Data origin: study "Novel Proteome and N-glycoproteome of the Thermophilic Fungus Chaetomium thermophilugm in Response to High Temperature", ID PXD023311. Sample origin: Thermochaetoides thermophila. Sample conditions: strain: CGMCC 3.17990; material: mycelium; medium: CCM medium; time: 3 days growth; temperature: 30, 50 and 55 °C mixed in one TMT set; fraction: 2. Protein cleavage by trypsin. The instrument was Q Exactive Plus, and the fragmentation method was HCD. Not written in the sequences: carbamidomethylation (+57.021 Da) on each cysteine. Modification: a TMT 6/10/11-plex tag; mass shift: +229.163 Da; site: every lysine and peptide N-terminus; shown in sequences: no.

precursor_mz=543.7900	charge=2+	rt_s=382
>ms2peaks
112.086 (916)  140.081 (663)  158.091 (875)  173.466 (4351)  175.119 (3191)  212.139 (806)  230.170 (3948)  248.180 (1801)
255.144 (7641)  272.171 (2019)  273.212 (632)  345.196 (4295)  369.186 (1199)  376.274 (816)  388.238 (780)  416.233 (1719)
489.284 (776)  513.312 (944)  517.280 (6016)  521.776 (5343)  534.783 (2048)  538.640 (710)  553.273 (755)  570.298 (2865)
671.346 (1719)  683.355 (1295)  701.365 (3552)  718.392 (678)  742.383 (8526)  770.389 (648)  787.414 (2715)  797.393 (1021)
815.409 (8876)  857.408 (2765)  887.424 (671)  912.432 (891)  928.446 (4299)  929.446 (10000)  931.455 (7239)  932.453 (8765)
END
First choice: DATPSNPR
Assignment confidence: 99%
Calculated monoisotopic mass: 1085.5668 Da
Error: -1.3 ppm
Intensity explained: 56%
From protein: Prefoldin subunit 3 (CTHT_0016360, G0S287)
Neutral mass: 1085.565 Da
Residues whose order the peaks leave open: P4-S5
Peak identities:
y1	175.12
y2	272.17
y5	570.30
y6	671.35
y7	742.38
b1	345.20
b2	416.23
b3	517.28
b5	701.37
b6	815.41
y1-NH3	158.09
y2-NH3	255.14
y3-NH3	369.19
y5-NH3	553.27
b5-H2O	683.36
b6-H2O	797.39
a2	388.24
a3	489.28
a6	787.41
parent-H2O^2	534.78
imm(R-NH3)	112.09
tag ion	230.17